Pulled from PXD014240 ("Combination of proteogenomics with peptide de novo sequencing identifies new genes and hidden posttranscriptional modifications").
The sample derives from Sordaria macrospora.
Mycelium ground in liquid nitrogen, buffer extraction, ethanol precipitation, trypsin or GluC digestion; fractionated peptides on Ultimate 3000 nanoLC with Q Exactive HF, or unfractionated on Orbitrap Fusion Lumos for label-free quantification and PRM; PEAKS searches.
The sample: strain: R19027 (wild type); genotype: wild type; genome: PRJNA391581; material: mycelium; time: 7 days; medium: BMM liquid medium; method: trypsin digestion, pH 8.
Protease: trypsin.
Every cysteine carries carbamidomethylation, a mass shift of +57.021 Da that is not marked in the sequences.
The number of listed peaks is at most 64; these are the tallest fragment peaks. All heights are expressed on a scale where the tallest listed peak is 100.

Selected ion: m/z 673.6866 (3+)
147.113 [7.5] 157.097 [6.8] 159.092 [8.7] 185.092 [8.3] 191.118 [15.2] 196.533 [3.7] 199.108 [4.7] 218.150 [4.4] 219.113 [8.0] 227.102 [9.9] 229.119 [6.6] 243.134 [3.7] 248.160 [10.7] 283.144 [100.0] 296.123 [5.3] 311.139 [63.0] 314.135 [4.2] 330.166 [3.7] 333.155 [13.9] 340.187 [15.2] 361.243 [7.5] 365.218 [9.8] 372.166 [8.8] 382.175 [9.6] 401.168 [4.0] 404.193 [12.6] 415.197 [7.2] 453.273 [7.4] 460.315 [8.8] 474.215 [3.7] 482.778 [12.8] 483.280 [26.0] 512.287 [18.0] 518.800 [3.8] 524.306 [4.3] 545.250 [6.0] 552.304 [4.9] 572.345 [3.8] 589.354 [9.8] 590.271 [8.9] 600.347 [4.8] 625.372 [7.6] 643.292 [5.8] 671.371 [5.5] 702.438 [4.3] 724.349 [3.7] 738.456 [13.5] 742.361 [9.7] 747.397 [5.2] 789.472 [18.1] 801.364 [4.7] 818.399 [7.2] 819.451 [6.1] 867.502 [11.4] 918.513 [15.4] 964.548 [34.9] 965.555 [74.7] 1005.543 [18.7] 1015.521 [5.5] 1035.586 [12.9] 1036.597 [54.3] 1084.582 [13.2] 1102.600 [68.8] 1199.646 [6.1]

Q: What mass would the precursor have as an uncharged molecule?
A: With 1.00728 as the proton mass, (m/z − 1.00728) × 3 = 2018.038 Da.

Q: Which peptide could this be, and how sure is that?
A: {"AFNAWLDVPSESLEVITK": 0.99}

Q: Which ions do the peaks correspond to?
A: 147.113 y1, 159.092 immonium W, 191.118 a2, 219.113 b2, 248.160 y2, 296.123 PSE-H2O internal, 314.135 PSE internal, 330.166 ESL internal, 333.155 b3, 361.243 y3, 372.166 NAW internal, 401.168 PSES internal, 404.193 b4, 415.197 WLD internal, 460.315 y4, 589.354 y5, 590.271 b5, 643.292 PSESLE internal, 702.438 y6, 789.472 y7, 801.364 b7-NH3, 918.513 y8, 1005.543 y9, 1084.582 y10-H2O, 1102.600 y10

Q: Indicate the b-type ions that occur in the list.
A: b2, b3, b4 and b5.

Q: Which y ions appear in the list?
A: y1, y2, y3, y4, y5, y6, y7, y8, y9 and y10.